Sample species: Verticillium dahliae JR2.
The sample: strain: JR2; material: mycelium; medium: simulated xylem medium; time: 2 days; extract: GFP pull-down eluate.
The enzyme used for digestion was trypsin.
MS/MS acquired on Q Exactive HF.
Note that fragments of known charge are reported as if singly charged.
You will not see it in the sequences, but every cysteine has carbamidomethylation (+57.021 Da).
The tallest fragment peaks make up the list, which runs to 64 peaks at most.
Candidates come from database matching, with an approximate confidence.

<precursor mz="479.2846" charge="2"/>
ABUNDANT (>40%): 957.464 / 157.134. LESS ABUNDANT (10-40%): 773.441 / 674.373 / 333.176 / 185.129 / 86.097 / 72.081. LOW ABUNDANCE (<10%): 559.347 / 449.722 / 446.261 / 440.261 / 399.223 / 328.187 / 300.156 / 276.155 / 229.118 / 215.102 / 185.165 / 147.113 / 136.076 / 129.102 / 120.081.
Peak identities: a2 (157.134); imm. L/I (86.097); y7 (773.441); b2 (185.129); y6 (674.373); y3 (333.176); imm. V (72.081); y5 (559.347); y4 (446.261); int(LVD) (328.187); y1 (147.113); int(VD) (215.102); y1-H2O (129.102); int(DL) (229.118); b4 (399.223); y2 (276.155); int(IGE) (300.156)
Best hit: ALVDLIGEK
Confidence in the match: 99%
Modifications: none
Share of listed intensity explained: 65%
Measured neutral mass: 956.555 Da